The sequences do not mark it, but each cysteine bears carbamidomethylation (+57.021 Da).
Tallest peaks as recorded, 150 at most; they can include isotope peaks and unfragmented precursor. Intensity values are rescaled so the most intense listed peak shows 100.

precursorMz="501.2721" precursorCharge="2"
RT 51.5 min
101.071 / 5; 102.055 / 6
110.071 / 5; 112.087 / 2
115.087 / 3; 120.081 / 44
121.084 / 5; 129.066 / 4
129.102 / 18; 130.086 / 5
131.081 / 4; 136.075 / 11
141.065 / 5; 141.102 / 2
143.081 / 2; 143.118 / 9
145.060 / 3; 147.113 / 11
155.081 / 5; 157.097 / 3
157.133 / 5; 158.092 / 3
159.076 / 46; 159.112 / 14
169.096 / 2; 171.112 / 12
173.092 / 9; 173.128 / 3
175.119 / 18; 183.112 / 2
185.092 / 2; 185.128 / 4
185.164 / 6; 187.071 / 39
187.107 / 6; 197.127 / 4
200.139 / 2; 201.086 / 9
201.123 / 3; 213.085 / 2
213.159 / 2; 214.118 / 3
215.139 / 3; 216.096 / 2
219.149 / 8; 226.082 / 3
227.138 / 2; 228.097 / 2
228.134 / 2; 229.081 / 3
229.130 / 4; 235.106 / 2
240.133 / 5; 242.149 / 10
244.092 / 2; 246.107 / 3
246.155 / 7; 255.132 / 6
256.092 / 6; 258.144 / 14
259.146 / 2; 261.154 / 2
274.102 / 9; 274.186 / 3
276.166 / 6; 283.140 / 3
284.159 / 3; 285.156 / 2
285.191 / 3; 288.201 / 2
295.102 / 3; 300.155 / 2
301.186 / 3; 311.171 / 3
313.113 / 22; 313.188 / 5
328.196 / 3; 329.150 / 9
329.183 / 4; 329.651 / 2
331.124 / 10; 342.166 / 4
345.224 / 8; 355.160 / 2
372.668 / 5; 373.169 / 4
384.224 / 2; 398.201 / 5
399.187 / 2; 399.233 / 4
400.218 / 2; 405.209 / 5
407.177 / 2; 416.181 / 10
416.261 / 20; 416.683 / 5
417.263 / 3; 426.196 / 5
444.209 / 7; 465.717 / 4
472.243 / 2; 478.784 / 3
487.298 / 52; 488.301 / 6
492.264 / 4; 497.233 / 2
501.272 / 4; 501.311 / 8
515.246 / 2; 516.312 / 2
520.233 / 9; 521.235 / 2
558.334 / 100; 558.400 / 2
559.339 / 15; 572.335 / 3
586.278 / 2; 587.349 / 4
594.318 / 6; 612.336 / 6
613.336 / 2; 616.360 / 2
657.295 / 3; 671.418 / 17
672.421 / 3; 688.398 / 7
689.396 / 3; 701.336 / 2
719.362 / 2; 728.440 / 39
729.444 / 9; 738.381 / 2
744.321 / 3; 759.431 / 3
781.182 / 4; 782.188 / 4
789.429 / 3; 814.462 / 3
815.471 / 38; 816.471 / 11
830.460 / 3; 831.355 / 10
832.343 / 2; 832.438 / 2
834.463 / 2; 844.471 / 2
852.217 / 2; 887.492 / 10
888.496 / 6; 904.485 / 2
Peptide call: DASGLAAAVAR
Confidence in the match: 0.99
Elemental formula: C41H72N14O15 | Monoisotopic mass: 1000.5302 Da | Explained intensity: 57% | Observed mass: 1000.530 Da | Order taken from the database: D1-A2
Identified fragments:
immonium R-NH3: 112.087
int AA-CO: 115.087
int AA: 143.081
int GL-CO: 143.118
int SG: 145.060
int LA-CO: 157.133
y1-NH3+: 158.092
a2+: 159.076
int GL: 171.112
y1+: 175.119
int LA: 185.128
b2+: 187.071
int AAA: 214.118
int ASG: 216.096
y2-NH3+: 229.130
int SGL-H2O: 240.133
int GLA: 242.149
a3+: 246.107
y2+: 246.155
b3-H2O+: 256.092
int SGL: 258.144
int SGL isotope: 259.146
b3+: 274.102
b4-H2O+: 313.113
int GLAA: 313.188
y3-NH3+: 328.196
int ASGL: 329.183
b4+: 331.124
y3+: 345.224
y4-NH3+: 399.233
y4+: 416.261
y4+ isotope: 417.263
b5-H2O+: 426.196
b5+: 444.209
y5+: 487.298
y5+ isotope: 488.301
prec-H2O++: 492.264
b6-H2O+: 497.233
prec++: 501.272
b6+: 515.246
y6+: 558.334
y6+ isotope: 559.339
b7+: 586.278
y7+: 671.418
y7+ isotope: 672.421
y8+: 728.440
y8+ isotope: 729.444
b9-H2O+: 738.381
y9+: 815.471
y9+ isotope: 816.471

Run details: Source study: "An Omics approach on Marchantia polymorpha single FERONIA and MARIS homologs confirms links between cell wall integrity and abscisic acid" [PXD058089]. Taxonomy: Marchantia polymorpha. Sample details: run type: fraction series; material: thallus with rhizoids; pooled conditions: Tak-1, Tak-2, Mpfer-1, Mpmri-1; extract: strong cation exchange fractionation; fraction: SCX fraction 5. Digestion: trypsin. The peptide ions were fragmented by HCD; the mass spectrometer was Q Exactive Plus.